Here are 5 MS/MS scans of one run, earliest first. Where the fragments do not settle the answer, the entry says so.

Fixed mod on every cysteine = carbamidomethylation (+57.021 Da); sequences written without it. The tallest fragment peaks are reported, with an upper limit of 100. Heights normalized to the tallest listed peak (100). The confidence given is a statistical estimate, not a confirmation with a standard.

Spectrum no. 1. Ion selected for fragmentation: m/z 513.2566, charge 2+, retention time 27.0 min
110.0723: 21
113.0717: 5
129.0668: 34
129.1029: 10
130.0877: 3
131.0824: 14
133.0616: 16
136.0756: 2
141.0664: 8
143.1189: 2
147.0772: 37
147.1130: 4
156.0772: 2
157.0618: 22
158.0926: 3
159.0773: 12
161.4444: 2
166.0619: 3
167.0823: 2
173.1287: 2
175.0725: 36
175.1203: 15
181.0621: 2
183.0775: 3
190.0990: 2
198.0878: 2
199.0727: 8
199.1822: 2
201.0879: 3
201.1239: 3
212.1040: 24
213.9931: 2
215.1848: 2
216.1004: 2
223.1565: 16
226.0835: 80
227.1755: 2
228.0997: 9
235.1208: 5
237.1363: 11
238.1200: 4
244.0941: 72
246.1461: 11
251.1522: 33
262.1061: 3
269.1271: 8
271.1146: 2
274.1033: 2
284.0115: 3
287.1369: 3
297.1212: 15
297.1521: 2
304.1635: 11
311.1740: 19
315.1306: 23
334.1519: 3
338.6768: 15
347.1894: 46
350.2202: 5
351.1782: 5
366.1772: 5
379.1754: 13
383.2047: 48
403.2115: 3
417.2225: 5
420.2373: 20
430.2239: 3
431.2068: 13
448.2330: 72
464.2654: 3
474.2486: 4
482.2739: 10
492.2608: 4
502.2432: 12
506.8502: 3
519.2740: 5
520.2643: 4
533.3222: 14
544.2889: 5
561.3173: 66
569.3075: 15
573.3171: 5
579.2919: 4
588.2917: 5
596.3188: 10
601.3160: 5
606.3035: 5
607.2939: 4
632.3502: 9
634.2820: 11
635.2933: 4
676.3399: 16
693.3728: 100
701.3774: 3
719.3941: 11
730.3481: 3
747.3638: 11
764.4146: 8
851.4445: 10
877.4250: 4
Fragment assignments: 133.0616 y1+ +N | 246.1461 y2+ +I | 383.2047 y3+ +H | 482.2739 y4+ +V | 596.3188 y5+ +N | 693.3728 y6+ +P | 347.1894 y6++ | 764.4146 y7+ +A | 851.4445 y8+ +S | 175.0725 b2+ +SS | 262.1061 b3+ +S | 366.1772 y3-NH3+ | 464.2654 y4-H2O+ | 579.2919 y5-NH3+ | 676.3399 y6-NH3+ | 338.6768 y6-NH3++ | 417.2225 y8-H2O++ | 157.0618 b2-H2O+ | 244.0941 b3-H2O+ | 315.1306 b4-H2O+ | 147.0772 a2+ | 131.0824 SA-CO internal | 141.0664 SA-H2O internal | 159.0773 SA internal | 212.1040 PN internal | 223.1565 HI-CO internal | 237.1363 VH internal | 251.1522 HI internal | 311.1740 PNV internal | 350.2202 VHI internal | 351.1782 NVH internal | 448.2330 PNVH internal | 561.3173 PNVHI internal | 110.0723 immonium H
Ranked matches:
1. SSSAPNVHIN: very high, 99%
Bond coverage: 8 of 9
Protein match: Serine/threonine-protein kinase B-raf (BRAF, P15056)

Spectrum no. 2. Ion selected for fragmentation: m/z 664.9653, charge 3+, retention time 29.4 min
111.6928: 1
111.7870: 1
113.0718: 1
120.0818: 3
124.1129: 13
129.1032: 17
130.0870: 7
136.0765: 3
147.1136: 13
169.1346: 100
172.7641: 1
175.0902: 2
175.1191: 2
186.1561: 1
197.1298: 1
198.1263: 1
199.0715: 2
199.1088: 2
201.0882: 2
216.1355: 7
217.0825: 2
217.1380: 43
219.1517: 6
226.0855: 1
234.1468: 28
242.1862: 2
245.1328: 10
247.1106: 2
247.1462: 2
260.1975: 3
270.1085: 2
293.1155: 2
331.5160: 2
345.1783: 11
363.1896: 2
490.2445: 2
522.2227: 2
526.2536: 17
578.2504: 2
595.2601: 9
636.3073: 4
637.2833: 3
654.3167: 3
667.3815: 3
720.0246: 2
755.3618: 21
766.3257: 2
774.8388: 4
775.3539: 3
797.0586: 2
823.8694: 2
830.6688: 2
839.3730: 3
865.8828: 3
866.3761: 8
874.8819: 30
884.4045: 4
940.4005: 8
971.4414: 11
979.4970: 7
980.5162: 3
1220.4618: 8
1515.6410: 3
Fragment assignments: 147.1136 y1+ +K | 234.1468 y2+ +S | 363.1896 y3+ +E | 526.2536 y4+ +Y | 654.3167 y5+ +Q | 755.3618 y6+ +T | 884.4045 y7+ +E | 971.4414 y8+ +S | 129.1032 y1-H2O+ | 130.0870 y1-NH3+ | 216.1355 y2-H2O+ | 345.1783 y3-H2O+ | 636.3073 y5-H2O+ | 637.2833 y5-NH3+ | 522.2227 ETQY internal | 136.0765 immonium Y
Ranked matches:
1. DN[+0.9840]YLIKNCSETQYESK: low, 60%
2. DNYLIKN[+0.9840]CSETQYESK: very low, 25%
Protein match: 14-3-3 protein gamma (YWHAG, P61981)

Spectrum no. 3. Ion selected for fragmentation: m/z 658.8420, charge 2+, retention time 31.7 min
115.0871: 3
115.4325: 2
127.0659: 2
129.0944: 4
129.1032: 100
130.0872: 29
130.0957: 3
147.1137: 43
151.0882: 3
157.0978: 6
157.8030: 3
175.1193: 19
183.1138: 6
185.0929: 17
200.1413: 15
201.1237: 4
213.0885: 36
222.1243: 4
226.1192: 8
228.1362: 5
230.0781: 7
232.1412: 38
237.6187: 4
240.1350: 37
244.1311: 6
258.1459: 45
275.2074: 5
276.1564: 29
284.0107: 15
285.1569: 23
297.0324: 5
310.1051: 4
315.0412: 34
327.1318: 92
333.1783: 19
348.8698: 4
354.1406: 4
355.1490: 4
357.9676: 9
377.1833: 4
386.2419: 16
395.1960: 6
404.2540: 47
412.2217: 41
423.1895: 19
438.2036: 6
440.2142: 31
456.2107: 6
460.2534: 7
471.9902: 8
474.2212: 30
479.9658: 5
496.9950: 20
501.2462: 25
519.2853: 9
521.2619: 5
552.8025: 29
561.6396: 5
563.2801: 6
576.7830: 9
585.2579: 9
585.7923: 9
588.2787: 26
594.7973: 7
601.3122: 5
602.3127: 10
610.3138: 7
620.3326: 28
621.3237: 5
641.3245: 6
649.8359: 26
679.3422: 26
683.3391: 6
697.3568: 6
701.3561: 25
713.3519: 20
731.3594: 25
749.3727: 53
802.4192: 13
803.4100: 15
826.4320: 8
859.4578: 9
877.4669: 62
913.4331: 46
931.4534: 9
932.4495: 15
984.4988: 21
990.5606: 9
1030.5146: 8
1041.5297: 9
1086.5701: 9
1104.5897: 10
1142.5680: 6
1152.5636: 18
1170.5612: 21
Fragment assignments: 147.1137 y1+ +K | 276.1564 y2+ +E | 404.2540 y3+ +K | 519.2853 y4+ +D | 620.3326 y5+ +T | 749.3727 y6+ +E | 877.4669 y7+ +K | 990.5606 y8+ +L | 1104.5897 y9+ +N | 552.8025 y9++ | 610.3138 y10++ +D | 213.0885 b2+ +PD | 327.1318 b3+ +N | 440.2142 b4+ +L | 697.3568 b6+ +KE | 913.4331 b8+ +TD | 1041.5297 b9+ +K | 521.2619 b9++ | 1170.5612 b10+ +E | 585.7923 b10++ | 129.1032 y1-H2O+ | 130.0872 y1-NH3+ | 258.1459 y2-H2O+ | 386.2419 y3-H2O+ | 602.3127 y5-H2O+ | 731.3594 y6-H2O+ | 859.4578 y7-H2O+ | 1086.5701 y9-H2O+ | 601.3122 y10-H2O++ | 310.1051 b3-NH3+ | 423.1895 b4-NH3+ | 679.3422 b6-H2O+ | 1152.5636 b10-H2O+ | 576.7830 b10-H2O++ | 185.0929 a2+ | 412.2217 a4+ | 649.8359 prec-H2O++ | 200.1413 NL-CO internal | 228.1362 NL internal | 230.0781 DN internal | 244.1311 DK internal | 474.2212 KETD internal
Ranked matches:
1. PDNLKETDKEK: very high, 99%
Bond coverage: 10 of 10
Protein match: Rab3 GTPase-activating protein catalytic subunit (RAB3GAP1, Q15042)

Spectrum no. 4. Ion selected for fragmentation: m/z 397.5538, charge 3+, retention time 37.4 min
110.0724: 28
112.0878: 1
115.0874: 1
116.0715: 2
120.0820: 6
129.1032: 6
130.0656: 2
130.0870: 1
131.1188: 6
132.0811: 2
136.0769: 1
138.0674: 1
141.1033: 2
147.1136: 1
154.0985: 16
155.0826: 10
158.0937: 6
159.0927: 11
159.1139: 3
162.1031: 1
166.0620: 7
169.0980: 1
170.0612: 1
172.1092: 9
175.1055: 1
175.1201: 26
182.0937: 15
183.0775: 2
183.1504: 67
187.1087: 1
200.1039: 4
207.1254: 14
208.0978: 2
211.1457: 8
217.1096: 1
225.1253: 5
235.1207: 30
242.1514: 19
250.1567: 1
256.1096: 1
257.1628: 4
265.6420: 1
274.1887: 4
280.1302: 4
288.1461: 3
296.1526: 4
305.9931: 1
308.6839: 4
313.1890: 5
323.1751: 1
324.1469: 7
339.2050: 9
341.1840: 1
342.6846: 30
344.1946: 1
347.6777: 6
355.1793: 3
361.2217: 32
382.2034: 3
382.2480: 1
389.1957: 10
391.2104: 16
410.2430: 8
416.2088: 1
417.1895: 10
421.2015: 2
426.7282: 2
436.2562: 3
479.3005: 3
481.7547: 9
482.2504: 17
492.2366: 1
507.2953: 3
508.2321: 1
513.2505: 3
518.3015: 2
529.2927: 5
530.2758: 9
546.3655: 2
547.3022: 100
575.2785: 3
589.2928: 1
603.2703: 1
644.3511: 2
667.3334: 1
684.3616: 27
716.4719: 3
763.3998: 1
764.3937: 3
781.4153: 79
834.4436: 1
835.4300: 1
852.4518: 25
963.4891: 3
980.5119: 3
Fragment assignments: 175.1201 y1+ +R | 274.1887 y2+ +V | 361.2217 y3+ +S | 547.3022 y4+ +W | 684.3616 y5+ +H | 342.6846 y5++ | 781.4153 y6+ +P | 391.2104 y6++ | 852.4518 y7+ +A | 426.7282 y7++ | 980.5119 y8+ +Q | 211.1457 b2+ +PI | 339.2050 b3+ +Q | 410.2430 b4+ +A | 507.2953 b5+ +P | 644.3511 b6+ +H | 158.0937 y1-NH3+ | 257.1628 y2-NH3+ | 344.1946 y3-NH3+ | 172.1092 y3-H2O++ | 529.2927 y4-H2O+ | 530.2758 y4-NH3+ | 265.6420 y4-NH3++ | 667.3334 y5-NH3+ | 763.3998 y6-H2O+ | 764.3937 y6-NH3+ | 382.2034 y6-H2O++ | 834.4436 y7-H2O+ | 835.4300 y7-NH3+ | 963.4891 y8-NH3+ | 481.7547 y8-H2O++ | 482.2504 y8-NH3++ | 183.1504 a2+ | 382.2480 a4+ | 479.3005 a5+ | 141.1033 AP-CO internal | 159.1139 SV-CO internal | 169.0980 AP internal | 187.1087 SV internal | 200.1039 QA internal | 207.1254 PH-CO internal | 235.1207 PH internal | 242.1514 IQ internal | 296.1526 HW-CO internal | 313.1890 IQA internal | 324.1469 HW internal | 421.2015 PHW internal | 492.2366 APHW internal | 508.2321 PHWS internal | 110.0724 immonium H | 112.0878 immonium R-NH3 | 159.0927 immonium W
Ranked matches:
1. PIQAPHWSVR: very high, 99%
Bond coverage: 8 of 9
Protein match: Rab3 GTPase-activating protein catalytic subunit (RAB3GAP1, Q15042)

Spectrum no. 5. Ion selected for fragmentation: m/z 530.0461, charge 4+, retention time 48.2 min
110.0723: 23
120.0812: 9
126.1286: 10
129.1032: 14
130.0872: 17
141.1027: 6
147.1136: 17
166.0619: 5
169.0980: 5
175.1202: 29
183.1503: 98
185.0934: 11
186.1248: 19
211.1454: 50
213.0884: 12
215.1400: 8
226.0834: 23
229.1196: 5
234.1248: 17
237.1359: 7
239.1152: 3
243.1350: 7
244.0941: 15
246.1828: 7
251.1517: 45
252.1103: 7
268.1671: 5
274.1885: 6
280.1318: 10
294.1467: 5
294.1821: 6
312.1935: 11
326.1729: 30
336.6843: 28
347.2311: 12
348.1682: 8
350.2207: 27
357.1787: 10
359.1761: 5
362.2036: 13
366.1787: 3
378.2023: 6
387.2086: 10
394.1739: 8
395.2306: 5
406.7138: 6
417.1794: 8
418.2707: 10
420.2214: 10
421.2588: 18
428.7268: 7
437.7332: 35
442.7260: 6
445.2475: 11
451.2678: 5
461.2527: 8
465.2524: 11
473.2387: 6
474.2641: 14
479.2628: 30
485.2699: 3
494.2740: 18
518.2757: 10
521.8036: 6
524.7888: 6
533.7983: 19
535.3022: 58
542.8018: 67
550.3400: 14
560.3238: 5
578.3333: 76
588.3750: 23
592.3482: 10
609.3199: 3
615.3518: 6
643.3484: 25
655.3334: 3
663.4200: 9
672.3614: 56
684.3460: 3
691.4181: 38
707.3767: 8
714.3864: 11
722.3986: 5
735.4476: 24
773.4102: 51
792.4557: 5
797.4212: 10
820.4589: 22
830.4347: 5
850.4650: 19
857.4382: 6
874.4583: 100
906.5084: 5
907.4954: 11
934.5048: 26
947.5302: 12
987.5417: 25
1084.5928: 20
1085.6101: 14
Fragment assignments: 175.1202 y1+ +R | 274.1885 y2+ +V | 421.2588 y3+ +F | 535.3022 y4+ +N | 672.3614 y5+ +H | 336.6843 y5++ | 773.4102 y6+ +T | 387.2086 y6++ | 874.4583 y7+ +T | 437.7332 y7++ | 987.5417 y8+ +L | 494.2740 y8++ | 1084.5928 y9+ +P | 542.8018 y9++ | 362.2036 y9+++ | 395.2306 y10+++ +V | 251.1517 b2+ +LH | 350.2207 b3+ +V | 479.2628 b4+ +E | 578.3333 b5+ +V | 691.4181 b6+ +L | 820.4589 b7+ +E | 934.5048 b8+ +N | 518.2757 y4-NH3+ | 655.3334 y5-NH3+ | 378.2023 y6-H2O++ | 857.4382 y7-NH3+ | 428.7268 y7-H2O++ | 485.2699 y8-H2O++ | 533.7983 y9-H2O++ | 461.2527 b4-H2O+ | 560.3238 b5-H2O+ | 451.2678 a4+ | 550.3400 a5+ | 663.4200 a6+ | 906.5084 a8+ | 183.1503 PL-CO internal | 211.1454 PL internal | 215.1400 LT internal | 226.0834 EN-H2O internal | 229.1196 VE internal | 237.1359 HV internal | 239.1152 TH internal | 243.1350 LE internal | 244.0941 EN internal | 252.1103 HN internal | 294.1821 PLT-H2O internal | 312.1935 PLT internal | 348.1682 HVE-H2O internal | 357.1787 LEN internal | 366.1787 HVE internal | 110.0723 immonium H | 120.0812 immonium F
Ranked matches:
1. LHVEVLENVPLTTHNFVR: very high, 99%
Bond coverage: 16 of 17
Protein match: Serine/threonine-protein kinase B-raf (BRAF, P15056)

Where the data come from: This one is from Homo sapiens. How were the ions fragmented? By HCD.